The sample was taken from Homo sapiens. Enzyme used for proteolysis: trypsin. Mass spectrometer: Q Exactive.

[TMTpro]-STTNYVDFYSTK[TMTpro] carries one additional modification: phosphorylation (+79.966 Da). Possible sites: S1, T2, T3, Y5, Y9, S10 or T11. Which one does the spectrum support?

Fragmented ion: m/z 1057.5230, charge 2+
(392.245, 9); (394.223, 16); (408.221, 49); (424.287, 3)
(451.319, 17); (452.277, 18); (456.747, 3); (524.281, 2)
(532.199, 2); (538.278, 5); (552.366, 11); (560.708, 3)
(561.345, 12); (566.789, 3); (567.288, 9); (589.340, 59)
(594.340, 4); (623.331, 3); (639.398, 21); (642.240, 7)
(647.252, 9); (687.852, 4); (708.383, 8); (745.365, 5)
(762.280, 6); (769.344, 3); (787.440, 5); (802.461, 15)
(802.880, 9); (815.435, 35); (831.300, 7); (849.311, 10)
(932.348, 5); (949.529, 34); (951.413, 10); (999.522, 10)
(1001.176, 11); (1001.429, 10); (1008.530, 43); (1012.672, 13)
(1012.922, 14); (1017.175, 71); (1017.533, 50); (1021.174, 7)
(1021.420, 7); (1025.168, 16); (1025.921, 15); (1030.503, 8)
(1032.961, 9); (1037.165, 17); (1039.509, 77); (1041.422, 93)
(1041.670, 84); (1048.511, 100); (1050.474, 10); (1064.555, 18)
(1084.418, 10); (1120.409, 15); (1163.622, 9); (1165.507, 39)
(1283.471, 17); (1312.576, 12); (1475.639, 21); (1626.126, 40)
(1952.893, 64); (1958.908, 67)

The modification lies on Y5, hence [TMTpro]-STTNY[Phospho]VDFYSTK[TMTpro]. Compatible with b3 at 594.340 and b4 at 708.383: Y5. Not compatible: T3. Putting the modification on Y5 matches b3 at 594.340 and b4 at 708.383; putting it on T2 does not. Y5 accounts for b1 at 392.245, b3 at 594.340 and b4 at 708.383, which S1 cannot do.

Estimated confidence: 99%
Annotated peaks: 392.245 is b1; 451.319 is y1; 552.366 is y2; 594.340 is b3; 639.398 is y3; 708.383 is b4; 802.461 is y4; 949.529 is y5; 951.413 is b5; 1008.530 is p-H3PO4^2; 1048.511 is p-H2O^2; 1050.474 is b6; 1064.555 is y6; 1163.622 is y7; 1165.507 is b7; 1312.576 is b8; 1475.639 is b9